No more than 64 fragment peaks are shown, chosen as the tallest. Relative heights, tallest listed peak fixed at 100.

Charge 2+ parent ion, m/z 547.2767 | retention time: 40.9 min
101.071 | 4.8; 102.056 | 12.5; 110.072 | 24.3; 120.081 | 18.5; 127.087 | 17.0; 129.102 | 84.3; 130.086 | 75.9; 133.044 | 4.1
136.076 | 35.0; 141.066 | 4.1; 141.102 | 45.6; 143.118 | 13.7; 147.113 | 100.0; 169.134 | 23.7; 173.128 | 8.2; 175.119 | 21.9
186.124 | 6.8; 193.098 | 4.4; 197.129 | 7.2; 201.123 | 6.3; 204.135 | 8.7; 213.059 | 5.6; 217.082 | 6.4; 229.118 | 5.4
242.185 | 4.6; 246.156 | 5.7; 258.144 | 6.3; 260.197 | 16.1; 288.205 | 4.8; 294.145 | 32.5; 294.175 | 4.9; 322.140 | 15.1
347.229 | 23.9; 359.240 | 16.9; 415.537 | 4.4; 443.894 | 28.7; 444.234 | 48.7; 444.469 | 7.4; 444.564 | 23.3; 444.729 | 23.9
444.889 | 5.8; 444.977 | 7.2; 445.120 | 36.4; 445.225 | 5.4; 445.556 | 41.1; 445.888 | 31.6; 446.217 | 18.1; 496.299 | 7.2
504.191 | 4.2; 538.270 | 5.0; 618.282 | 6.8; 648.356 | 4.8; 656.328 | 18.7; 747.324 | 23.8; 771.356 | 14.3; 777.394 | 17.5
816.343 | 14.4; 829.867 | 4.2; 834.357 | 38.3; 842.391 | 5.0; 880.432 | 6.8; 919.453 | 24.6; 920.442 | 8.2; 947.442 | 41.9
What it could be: {"[+57.0215]-RPC[+57.0215]FESLK": "moderate, 80%"}
Measured neutral mass: 1092.539 Da
Peak annotations:
- immonium E, 102.056
- immonium F, 120.081
- y1-H2O, 129.102
- y1-NH3, 130.086
- immonium C(cam), 133.044
- y1, 147.113
- y2-H2O, 242.185
- y2, 260.197
- y3, 347.229
- precursor-H2O^2, 538.270
- b4, 618.282
- b5, 747.324
- b6-H2O, 816.343
- b6, 834.357
- y7, 880.432
- a7, 919.453
- b7, 947.442

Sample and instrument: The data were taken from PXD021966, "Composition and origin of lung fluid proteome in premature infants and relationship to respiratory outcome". organism=Homo sapiens. The sample: material: blood plasma; clinical group: intubated premature infant with lung injury. Proteins were subjected to digestion with trypsin. Instrument used: Q Exactive. Fragmentation used: HCD.